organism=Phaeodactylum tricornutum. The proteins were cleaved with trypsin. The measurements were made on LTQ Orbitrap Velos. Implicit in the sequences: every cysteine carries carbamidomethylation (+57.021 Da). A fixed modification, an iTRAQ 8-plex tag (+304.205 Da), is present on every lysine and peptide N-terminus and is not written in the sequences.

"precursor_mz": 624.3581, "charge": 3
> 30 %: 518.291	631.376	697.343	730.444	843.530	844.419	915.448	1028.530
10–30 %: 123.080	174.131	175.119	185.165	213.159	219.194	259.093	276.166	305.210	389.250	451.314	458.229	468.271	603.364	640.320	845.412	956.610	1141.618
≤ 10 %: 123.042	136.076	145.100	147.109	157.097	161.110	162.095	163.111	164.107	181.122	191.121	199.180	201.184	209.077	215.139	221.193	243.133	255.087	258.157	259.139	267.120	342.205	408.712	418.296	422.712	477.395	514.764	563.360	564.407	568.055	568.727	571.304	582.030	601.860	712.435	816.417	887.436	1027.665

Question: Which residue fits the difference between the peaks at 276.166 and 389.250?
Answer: gap=113.084; residue=leucine or isoleucine (L/I); residue mass=113.084

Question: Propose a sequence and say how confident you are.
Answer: YGDGFALLVLELTR (almost certain)

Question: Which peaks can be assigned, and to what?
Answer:
- 175.119: y1
- 276.166: y2
- 389.250: y3
- 518.291: y4
- 631.376: y5
- 730.444: y6
- 843.530: y7
- 956.610: y8
- 468.271: b1
- 640.320: b3
- 697.343: b4
- 844.419: b5
- 915.448: b6
- 1028.530: b7
- 1141.618: b8
- 258.157: y2-H2O
- 259.139: y2-NH3
- 712.435: y6-H2O
- 816.417: a5
- 185.165: internal-LV-CO
- 213.159: internal-LV
- 215.139: internal-LT
- 243.133: internal-LE
- 136.076: imm. Y
- 305.210: cleaved tag

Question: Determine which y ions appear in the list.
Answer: y1, y2, y3, y4, y5, y6, y7 and y8.

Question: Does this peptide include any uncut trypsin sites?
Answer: None were missed.

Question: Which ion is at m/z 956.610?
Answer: mz=956.610; ion=y8; description=the last 8 residues (LLVLELTR), charge 1+

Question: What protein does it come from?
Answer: Coatomer subunit beta (COPbeta, B7FZV8), residues 242 to 255.